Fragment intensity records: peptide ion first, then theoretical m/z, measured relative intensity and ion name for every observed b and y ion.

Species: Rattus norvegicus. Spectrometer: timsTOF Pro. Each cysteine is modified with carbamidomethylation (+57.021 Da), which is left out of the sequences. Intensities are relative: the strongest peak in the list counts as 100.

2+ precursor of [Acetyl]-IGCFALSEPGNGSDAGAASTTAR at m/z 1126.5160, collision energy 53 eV
BEGIN PEAKS
- 246.156 : 67 "y2"
- 448.251 : 60 "y4"
- 520.222 : 62 "b4"
- 606.321 : 53 "y6"
- 734.379 : 66 "y8"
- 805.416 : 45 "y9"
- 920.418 : 100 "b8"
- 920.443 : 25 "y10"
- 1064.497 : 73 "y12"
- 1518.653 : 52 "b15"
END PEAKS

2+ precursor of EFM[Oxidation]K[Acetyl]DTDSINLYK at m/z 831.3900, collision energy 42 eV
BEGIN PEAKS
- 310.176 : 51 "y2"
- 423.260 : 81 "y3"
- 424.154 : 34 "b3"
- 537.303 : 66 "y4"
- 594.259 : 100 "b4"
- 650.387 : 36 "y5"
- 737.419 : 61 "y6"
- 852.446 : 59 "y7"
- 925.361 : 44 "b7"
- 953.494 : 28 "y8"
- 1068.521 : 54 "y9"
- 1125.477 : 28 "b9"
- 1238.626 : 20 "y10"
END PEAKS

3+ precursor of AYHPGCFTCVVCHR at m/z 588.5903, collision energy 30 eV
BEGIN PEAKS
- 235.113 : 29 "b4 2+"
- 312.178 : 33 "y2"
- 372.167 : 23 "b3"
- 415.692 : 36 "y6 2+"
- 472.209 : 68 "y3"
- 547.713 : 4 "b9 2+"
- 571.277 : 66 "y4"
- 597.247 : 33 "b10 2+"
- 648.276 : 33 "y10 2+"
- 670.345 : 26 "y5"
- 686.271 : 21 "b6"
- 696.802 : 100 "y11 2+"
- 765.332 : 20 "y12 2+"
- 830.376 : 16 "y6"
- 833.340 : 11 "b7"
- 846.863 : 38 "y13 2+"
- 931.424 : 20 "y7"
- 934.388 : 29 "b8"
- 1094.418 : 34 "b9"
- 1193.487 : 23 "b10"
END PEAKS